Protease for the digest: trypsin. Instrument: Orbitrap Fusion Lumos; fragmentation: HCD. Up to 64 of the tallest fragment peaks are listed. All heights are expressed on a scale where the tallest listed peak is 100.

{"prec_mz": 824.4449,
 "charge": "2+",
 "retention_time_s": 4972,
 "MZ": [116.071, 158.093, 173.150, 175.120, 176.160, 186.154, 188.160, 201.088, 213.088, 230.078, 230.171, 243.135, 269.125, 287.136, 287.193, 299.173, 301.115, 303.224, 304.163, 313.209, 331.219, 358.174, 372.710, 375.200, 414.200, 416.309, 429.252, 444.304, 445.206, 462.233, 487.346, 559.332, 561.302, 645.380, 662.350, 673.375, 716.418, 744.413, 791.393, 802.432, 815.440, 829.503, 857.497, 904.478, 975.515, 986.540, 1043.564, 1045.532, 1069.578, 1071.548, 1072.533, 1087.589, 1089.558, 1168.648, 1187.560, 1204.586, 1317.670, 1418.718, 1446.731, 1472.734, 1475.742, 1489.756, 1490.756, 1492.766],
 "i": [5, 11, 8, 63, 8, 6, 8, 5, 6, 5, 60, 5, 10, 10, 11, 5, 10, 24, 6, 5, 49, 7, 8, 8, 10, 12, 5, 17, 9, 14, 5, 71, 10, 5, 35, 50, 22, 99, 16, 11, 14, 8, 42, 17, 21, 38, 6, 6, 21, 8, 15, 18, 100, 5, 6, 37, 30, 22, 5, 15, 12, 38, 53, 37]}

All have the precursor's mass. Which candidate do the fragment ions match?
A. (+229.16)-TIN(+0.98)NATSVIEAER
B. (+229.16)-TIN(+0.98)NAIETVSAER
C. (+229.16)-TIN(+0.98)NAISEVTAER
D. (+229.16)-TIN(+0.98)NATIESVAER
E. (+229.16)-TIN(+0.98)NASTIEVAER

B fits best. Match counts for b and y ions: 13 for A, 20 for B, 15 for C, 15 for D and 13 for E.

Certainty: very high
Marked peaks: 175.120 is y1+, 304.163 is y2+, 375.200 is y3+, 462.233 is y4+, 561.302 is y5+, 662.350 is y6+, 791.393 is y7+, 904.478 is y8+, 975.515 is y9+, 1089.558 is y10+, 1204.586 is y11+, 1317.670 is y12+, 331.219 is b1+, 444.304 is b2+, 559.332 is b3+, 673.375 is b4+, 744.413 is b5+, 857.497 is b6+, 986.540 is b7+, 1087.589 is b8+, 158.093 is y1-NH3+, 287.136 is y2-NH3+, 358.174 is y3-NH3+, 445.206 is y4-NH3+, 1071.548 is y10-H2O+, 1072.533 is y10-NH3+, 1187.560 is y11-NH3+, 1069.578 is b8-H2O+, 1168.648 is b9-H2O+, 303.224 is a1+, 416.309 is a2+, 645.380 is a4+, 716.418 is a5+, 829.503 is a6+, 815.440 is prec-H2O++, 201.088 is int AE, 230.078 is int N(+0.98)N, 243.135 is int IE, 299.173 is int NAI, 301.115 is int N(+0.98)NA, 414.200 is int IN(+0.98)NA, 230.171 is intact tag